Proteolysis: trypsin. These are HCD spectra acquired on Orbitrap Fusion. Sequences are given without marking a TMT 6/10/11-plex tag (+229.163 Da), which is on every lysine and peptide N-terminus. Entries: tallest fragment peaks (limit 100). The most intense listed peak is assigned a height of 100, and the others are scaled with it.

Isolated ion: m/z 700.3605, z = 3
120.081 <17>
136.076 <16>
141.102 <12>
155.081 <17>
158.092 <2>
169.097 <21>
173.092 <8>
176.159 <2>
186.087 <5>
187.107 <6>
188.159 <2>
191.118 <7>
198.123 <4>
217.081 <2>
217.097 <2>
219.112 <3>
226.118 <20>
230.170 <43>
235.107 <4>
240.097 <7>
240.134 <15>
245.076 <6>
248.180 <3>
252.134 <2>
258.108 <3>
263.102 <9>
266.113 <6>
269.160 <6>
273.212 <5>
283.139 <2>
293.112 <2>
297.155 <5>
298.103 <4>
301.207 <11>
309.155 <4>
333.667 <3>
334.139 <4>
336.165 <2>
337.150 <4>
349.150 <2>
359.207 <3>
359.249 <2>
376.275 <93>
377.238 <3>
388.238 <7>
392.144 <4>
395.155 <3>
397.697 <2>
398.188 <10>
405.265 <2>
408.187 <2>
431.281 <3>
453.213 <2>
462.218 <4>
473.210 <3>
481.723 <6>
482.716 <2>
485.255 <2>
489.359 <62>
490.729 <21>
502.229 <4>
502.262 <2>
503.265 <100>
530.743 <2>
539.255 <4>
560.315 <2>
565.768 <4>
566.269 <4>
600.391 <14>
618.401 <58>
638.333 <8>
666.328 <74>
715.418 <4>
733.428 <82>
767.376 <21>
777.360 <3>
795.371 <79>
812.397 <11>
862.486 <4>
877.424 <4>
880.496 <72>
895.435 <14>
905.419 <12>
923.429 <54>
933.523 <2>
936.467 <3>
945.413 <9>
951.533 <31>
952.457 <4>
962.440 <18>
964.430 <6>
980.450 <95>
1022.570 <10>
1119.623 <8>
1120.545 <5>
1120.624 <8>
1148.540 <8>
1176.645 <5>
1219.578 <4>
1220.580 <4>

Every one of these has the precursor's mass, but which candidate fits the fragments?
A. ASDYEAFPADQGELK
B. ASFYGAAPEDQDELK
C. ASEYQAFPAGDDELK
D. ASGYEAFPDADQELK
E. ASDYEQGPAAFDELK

ASDYEQGPAAFDELK, choice E. Matches (b and y ions) = 8 for A, 6 for B, 6 for C, 5 for D and 19 for E.

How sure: high, 99%
Matched peaks:
imm(F) 120.081
imm(Y) 136.076
int PA-CO 141.102
int GP 155.081
int QG-CO 158.092
int PA 169.097
int QG 186.087
int AF-CO 191.118
int DE-CO 217.081
int AF 219.112
int GPA 226.118
tag ion 230.170
int FD-CO 235.107
int EQ-H2O 240.097
int PAA 240.134
int DE 245.076
int EQ 258.108
int FD 263.102
a1+ 273.212
int QGP 283.139
int YE 293.112
int GPAA 297.155
b1+ 301.207
int AFD 334.139
y1-NH3+ 359.249
y1+ 376.275
b2+ 388.238
int FDE 392.144
b3-H2O+ 485.255
y2+ 489.359
int PAAFD 502.229
b3+ 503.265
y8++ 560.315
y3-H2O+ 600.391
y3+ 618.401
a4+ 638.333
b4+ 666.328
y4-H2O+ 715.418
y4+ 733.428
a5+ 767.376
b5-H2O+ 777.360
b5+ 795.371
y5-H2O+ 862.486
y5+ 880.496
a6+ 895.435
b6-H2O+ 905.419
b6+ 923.429
y6-H2O+ 933.523
y6+ 951.533
a7+ 952.457
b7-H2O+ 962.440
b7+ 980.450
y7+ 1022.570
y8+ 1119.623
a9+ 1120.545
y8+ isotope 1120.624
b9+ 1148.540
y9+ 1176.645
b10+ 1219.578
b10+ isotope 1220.580